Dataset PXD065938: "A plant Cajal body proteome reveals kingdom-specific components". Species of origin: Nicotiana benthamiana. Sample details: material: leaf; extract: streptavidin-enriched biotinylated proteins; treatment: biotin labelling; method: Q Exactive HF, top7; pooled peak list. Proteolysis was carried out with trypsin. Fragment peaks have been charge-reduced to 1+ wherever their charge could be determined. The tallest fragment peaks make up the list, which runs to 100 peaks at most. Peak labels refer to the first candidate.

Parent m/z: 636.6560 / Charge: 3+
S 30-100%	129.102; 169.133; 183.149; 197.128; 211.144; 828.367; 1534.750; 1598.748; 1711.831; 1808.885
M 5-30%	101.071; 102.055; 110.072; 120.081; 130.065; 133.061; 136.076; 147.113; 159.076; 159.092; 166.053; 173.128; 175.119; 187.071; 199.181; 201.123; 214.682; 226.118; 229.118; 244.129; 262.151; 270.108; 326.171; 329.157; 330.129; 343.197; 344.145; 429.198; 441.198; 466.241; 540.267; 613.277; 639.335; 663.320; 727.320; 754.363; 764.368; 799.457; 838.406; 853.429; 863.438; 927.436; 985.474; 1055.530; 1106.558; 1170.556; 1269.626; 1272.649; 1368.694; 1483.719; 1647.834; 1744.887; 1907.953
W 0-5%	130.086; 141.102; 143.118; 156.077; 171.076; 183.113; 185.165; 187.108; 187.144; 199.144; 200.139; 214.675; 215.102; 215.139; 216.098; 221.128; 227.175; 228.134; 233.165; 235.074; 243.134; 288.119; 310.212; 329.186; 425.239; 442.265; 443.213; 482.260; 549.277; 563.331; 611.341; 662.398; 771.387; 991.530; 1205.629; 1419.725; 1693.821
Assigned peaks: 175.119 is y1; 262.151 is y2; 466.241 is y4; 613.277 is y5; 727.320 is y6; 828.367 is y7; 927.436 is y8; 1055.530 is y9; 1170.556 is y10; 1269.626 is y11; 1368.694 is y12; 1483.719 is y13; 1598.748 is y14; 1711.831 is y15; 1808.885 is y16; 197.128 is b2; 310.212 is b3; 425.239 is b4; 540.267 is b5; 639.335 is b6; 853.429 is b8; 549.277 is y5-CH4SO; 663.320 is y6-CH4SO; 764.368 is y7-CH4SO; 863.438 is y8-CH4SO; 991.530 is y9-CH4SO; 1106.558 is y10-CH4SO; 1205.629 is y11-CH4SO; 1419.725 is y13-CH4SO; 1534.750 is y14-CH4SO; 1647.834 is y15-CH4SO; 1693.821 is y15-H2O; 1744.887 is y16-CH4SO; 482.260 is b9-H2O²⁺; 169.133 is a2; 611.341 is a6; 1907.953 is precursor; 173.128 is int VT-CO; 183.113 is int VT-H2O; 183.149 is int PI-CO; 187.108 is int DV-CO; 199.144 is int VV; 201.123 is int VT; 211.144 is int PI; 215.102 is int DV; 216.098 is int TN; 229.118 is int ID; 244.129 is int DK; 326.171 is int PID; 330.129 is int DDV; 343.197 is int VDK; 344.145 is int IDD; 429.198 is int DDVV; 441.198 is int PIDD; 442.265 is int VVDK; 443.213 is int IDDV; 120.081 is immonium F
Best hit: VPIDDVVDKVTNM(ox)GFSR
How sure: secure
Other candidates: nothing close
Modified residues: oxidation on M13; Chemical formula: C82H134N22O28S; Error: +0.2 ppm; Intensity explained: 77%; Cleavages seen: 15 of 16